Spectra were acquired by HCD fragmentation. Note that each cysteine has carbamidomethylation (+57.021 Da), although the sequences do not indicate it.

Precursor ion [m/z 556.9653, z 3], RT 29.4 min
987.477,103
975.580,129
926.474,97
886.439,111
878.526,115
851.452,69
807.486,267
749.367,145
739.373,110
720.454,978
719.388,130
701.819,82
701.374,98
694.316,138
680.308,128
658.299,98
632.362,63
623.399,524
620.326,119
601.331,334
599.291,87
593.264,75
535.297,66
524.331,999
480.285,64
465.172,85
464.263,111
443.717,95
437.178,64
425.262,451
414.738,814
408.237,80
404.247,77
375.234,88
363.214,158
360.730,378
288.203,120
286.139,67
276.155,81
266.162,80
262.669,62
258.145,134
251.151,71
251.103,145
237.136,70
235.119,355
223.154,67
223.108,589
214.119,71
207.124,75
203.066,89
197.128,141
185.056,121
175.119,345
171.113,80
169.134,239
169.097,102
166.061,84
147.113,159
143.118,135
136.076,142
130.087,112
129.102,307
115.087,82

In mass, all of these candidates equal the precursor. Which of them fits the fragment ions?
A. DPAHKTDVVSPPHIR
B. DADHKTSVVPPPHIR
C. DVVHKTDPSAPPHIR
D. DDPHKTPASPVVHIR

D
In terms of matched b and y ions, the counts are 3 for A, 3 for B, 3 for C and 15 for D.

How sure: confident
Annotated peaks: 169.10 = internal PA, 169.13 = internal PV-28, 175.12 = y1, 197.13 = internal PV, 203.07 = a2, 207.12 = internal PH-28, 223.15 = internal HI-28, 235.12 = internal PH, 237.14 = internal VH, 251.15 = internal HI, 262.67 = y4^2, 266.16 = internal HK, 288.20 = y2, 360.73 = y6^2, 363.21 = internal PHK, 404.25 = y7^2, 408.24 = y3-17, 425.26 = y3, 437.18 = a4, 464.26 = internal PHKT, 465.17 = b4, 524.33 = y4, 593.26 = b5, 623.40 = y5, 694.32 = b6, 720.45 = y6, 739.37 = b14-17^2, 807.49 = y7, 878.53 = y8, 975.58 = y9